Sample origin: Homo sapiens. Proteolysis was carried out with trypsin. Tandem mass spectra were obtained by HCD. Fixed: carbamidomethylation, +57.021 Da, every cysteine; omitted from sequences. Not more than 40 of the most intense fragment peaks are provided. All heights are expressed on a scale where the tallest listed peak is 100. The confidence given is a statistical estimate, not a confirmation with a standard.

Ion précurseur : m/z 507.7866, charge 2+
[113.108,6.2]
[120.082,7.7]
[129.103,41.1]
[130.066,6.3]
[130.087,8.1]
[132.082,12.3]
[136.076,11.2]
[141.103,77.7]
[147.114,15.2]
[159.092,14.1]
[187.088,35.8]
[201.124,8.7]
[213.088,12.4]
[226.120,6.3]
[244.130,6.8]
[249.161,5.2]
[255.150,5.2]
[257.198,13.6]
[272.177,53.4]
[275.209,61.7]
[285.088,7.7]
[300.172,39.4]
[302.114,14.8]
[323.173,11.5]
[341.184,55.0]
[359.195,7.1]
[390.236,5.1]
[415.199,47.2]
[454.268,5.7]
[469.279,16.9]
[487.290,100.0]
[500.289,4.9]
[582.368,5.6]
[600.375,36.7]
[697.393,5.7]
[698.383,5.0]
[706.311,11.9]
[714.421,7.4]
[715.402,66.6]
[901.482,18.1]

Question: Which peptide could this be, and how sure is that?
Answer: LWN[Deamidated]IPDKK
ID confidence: almost certain

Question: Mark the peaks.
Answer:
y1-H2O	129.103
y1-NH3	130.087
y1	147.114
immonium W	159.092
PD internal	213.088
DK internal	244.130
y2-H2O	257.198
a2	272.177
y2	275.209
b2	300.172
WN[Deamidated] internal	302.114
PDK internal	341.184
y3	390.236
b3	415.199
IPDK internal	454.268
y4-H2O	469.279
y4	487.290
y5-H2O	582.368
y5	600.375
y6-H2O	697.393
y6	715.402
y7	901.482

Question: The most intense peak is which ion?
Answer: The identity of the m/z 487.290 peak is y4: the last 4 residues (PDKK), charge 1+.

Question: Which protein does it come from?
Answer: WD repeat-containing protein 44 (WDR44, Q5JSH3), residues 674 to 681.